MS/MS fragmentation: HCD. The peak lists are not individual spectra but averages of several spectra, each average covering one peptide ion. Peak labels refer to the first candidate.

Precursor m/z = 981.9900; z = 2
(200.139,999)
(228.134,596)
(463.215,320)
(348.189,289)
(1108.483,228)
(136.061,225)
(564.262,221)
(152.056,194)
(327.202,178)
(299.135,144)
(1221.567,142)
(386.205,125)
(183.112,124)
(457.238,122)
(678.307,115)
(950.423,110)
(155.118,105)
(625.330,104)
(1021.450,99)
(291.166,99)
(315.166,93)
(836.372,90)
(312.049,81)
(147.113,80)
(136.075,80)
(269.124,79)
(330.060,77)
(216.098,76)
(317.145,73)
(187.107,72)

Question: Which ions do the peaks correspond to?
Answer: y1+ (147.113) | y2-NH3+ (187.107) | a2+ (200.139) | int(NT) (216.098) | b2+ (228.134) | y3+ (291.166) | int(SGTA) (317.145) | b3+ (327.202) | y4+ (348.189) | int(LSAN) (386.205) | y5+ (463.215) | y6+ (564.262) | b7-H2O+ (625.330) | y7+ (678.307) | y9+ (836.372) | y10+ (950.423) | y11+ (1021.450) | y12+ (1108.483) | y13+ (1221.567)

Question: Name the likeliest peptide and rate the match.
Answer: {"NIVSGTAVLSANSANTN(deam)GSGK": "near certain, 99%"}

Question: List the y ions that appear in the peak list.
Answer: y1, y3, y4, y5, y6, y7, y9, y10, y11, y12 and y13.